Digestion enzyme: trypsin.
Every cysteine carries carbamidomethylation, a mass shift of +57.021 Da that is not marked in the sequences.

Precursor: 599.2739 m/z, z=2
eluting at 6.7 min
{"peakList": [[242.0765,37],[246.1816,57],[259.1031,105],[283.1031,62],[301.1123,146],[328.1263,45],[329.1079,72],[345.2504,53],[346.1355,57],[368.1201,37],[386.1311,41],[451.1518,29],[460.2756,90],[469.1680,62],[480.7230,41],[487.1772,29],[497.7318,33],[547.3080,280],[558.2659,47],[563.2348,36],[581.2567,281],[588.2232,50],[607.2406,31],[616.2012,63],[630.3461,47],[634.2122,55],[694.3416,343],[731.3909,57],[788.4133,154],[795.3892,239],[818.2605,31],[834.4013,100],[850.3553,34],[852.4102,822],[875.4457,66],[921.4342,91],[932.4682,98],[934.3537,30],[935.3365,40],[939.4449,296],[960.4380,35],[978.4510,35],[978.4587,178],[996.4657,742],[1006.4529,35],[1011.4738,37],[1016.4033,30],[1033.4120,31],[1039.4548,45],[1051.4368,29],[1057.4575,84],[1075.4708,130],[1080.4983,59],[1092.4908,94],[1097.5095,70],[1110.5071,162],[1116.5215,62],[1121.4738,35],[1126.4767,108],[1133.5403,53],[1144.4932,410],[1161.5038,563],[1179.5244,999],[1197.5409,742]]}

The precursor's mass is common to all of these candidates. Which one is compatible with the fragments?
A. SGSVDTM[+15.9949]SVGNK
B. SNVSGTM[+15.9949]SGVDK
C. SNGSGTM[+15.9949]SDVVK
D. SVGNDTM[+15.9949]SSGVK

Choose C, SNGSGTM[+15.9949]SDVVK. Matching the b and y ions to the spectrum gives 2 for A, 3 for B, 13 for C and 3 for D.

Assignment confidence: 99%
Marked peaks: b3-NH3 = 242.0765 | y2 = 246.1816 | b3 = 259.1031 | b4-H2O = 328.1263 | b4-NH3 = 329.1079 | y3 = 345.2504 | b4 = 346.1355 | b5-NH3 = 386.1311 | internal TM[+15.9949]SD = 451.1518 | y4 = 460.2756 | b6-NH3 = 487.1772 | y5 = 547.3080 | y6-CH4SO = 630.3461 | b7-NH3 = 634.2122 | y6 = 694.3416 | y7-CH4SO = 731.3909 | y8-CH4SO = 788.4133 | y7 = 795.3892 | y8-H2O = 834.4013 | y8 = 852.4102 | y9-CH4SO = 875.4457 | y9-H2O = 921.4342 | y10-CH4SO = 932.4682 | b10-H2O = 934.3537 | b10-NH3 = 935.3365 | y9 = 939.4449 | y10-H2O = 978.4587 | y10 = 996.4657 | b11 = 1051.4368 | y11-H2O = 1092.4908 | y11 = 1110.5071 | precursor = 1197.5409